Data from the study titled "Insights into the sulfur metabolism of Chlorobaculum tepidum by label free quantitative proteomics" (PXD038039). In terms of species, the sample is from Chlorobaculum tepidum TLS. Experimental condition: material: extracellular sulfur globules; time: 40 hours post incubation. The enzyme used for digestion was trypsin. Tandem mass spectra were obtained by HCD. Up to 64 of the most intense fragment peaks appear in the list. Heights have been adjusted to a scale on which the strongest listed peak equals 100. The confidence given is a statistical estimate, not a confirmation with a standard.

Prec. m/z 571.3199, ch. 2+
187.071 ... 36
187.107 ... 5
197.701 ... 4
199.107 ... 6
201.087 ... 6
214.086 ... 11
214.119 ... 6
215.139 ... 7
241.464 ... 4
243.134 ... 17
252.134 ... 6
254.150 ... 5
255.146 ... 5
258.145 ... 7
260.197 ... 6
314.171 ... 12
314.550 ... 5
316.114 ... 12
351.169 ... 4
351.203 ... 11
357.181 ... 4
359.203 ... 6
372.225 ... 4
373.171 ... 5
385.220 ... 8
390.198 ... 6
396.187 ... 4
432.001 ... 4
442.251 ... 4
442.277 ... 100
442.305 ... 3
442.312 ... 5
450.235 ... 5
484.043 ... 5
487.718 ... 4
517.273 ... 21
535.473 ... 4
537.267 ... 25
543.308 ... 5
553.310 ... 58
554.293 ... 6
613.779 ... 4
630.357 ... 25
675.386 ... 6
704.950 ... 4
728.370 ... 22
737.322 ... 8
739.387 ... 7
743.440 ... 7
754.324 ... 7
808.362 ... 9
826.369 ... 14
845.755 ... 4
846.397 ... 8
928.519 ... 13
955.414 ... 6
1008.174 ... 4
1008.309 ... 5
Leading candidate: VNGQIIGTPSR
Confidence in the match: probable, 90%
Chemical formula: C48H84N16O16
Bond coverage: 5 of 10
Taxon: Chlorobaculum tepidum
Residues whose order the peaks leave open: V1-N2, G3-Q4, G7-T8, P9-R11
Fragment assignments: 214.12 b2 | 359.20 y3 | 372.23 y7^2+ | 517.27 y5 | 630.36 y6 | 743.44 y7 | 928.52 y9